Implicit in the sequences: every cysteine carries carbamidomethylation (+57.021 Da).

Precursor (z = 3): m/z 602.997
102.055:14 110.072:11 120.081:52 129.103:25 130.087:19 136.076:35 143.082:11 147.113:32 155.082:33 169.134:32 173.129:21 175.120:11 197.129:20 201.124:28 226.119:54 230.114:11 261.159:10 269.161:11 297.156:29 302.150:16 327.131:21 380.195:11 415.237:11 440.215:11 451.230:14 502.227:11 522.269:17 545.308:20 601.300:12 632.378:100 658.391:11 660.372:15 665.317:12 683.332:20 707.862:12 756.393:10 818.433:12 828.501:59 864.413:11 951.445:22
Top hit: EGSALPGAPGAAPVPGFLAK
How sure: 0.60
Alternatives: none close
Neutral mass: 1805.969 Da
Peak annotations: 147.113: y1, 632.378: y6, 828.501: y8, 683.332: b8, 129.103: y1-H2O, 130.087: y1-NH3, 201.124: y2-NH3, 327.131: b4-H2O, 440.215: b5-H2O, 665.317: b8-H2O, 102.055: a1, 143.082: internal-AA, 155.082: internal-PG, 169.134: internal-PV-CO, 197.129: internal-PV, 226.119: internal-PGA, 261.159: internal-FL, 297.156: internal-APGA, 302.150: internal-PGF, 380.195: internal-PGAPG, 415.237: internal-PGFL, 451.230: internal-PGAPGA, 120.081: F immonium

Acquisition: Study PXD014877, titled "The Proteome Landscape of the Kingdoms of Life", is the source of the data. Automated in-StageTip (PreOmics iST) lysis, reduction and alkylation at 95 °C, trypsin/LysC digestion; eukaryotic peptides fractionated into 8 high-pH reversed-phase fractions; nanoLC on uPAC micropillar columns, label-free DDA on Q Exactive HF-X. Conditions of this sample: organism: Gallus gallus; fraction: high-pH fraction 7. Proteins were digested with trypsin. Fragmentation mode: HCD.